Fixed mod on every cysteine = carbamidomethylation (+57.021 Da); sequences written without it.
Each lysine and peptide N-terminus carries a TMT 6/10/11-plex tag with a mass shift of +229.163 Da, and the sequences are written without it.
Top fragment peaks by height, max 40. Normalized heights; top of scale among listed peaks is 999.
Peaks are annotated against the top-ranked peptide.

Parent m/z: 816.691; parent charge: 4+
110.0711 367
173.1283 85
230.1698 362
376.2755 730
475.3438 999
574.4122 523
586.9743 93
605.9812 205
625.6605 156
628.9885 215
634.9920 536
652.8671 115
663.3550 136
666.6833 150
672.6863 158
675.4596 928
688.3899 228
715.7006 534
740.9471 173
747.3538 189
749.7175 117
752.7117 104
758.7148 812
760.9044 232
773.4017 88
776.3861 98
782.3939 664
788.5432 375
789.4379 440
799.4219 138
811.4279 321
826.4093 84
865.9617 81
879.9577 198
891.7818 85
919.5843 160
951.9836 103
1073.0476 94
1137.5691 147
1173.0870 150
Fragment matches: 475.3438 -> y2 | 675.4596 -> y4 | 758.7148 -> b16 3+ | 376.2755 -> y1 | 782.3939 -> b17 3+ | 634.9920 -> b13 3+ | 715.7006 -> b15 3+ | 574.4122 -> y3 | 788.5432 -> y5 | 110.0711 -> H immonium | 230.1698 -> whole tag | 811.4279 -> b10 2+ | 760.9044 -> b9 2+ | 605.9812 -> b12 3+ | 879.9577 -> b11 2+ | 747.3538 -> b4 | 919.5843 -> y6 | 672.6863 -> b14 3+ | 1173.0870 -> b17 2+ | 1137.5691 -> b16 2+ | 652.8671 -> b7 2+ | 951.9836 -> b13 2+ | 1073.0476 -> b15 2+ | 586.9743 -> b11 3+
Leading candidate: CIEDSIKSETHGSLEEAMLTVVK
Confidence: 0.99
Molecular formula: C132[13C]12H242N31[15N]3O46S2 | Calculated mass: 3262.7398 Da | Share of listed intensity explained: 79% | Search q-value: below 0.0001 | From protein: Annexin A8 (Anxa8, O35640)

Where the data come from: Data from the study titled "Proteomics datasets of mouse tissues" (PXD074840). Species of origin: Mus musculus. Sample conditions: strain: C57BL/6N; sex: male and female mixed in TMT set. The protease here was trypsin. Run on Orbitrap Exploris 240, fragmented with HCD.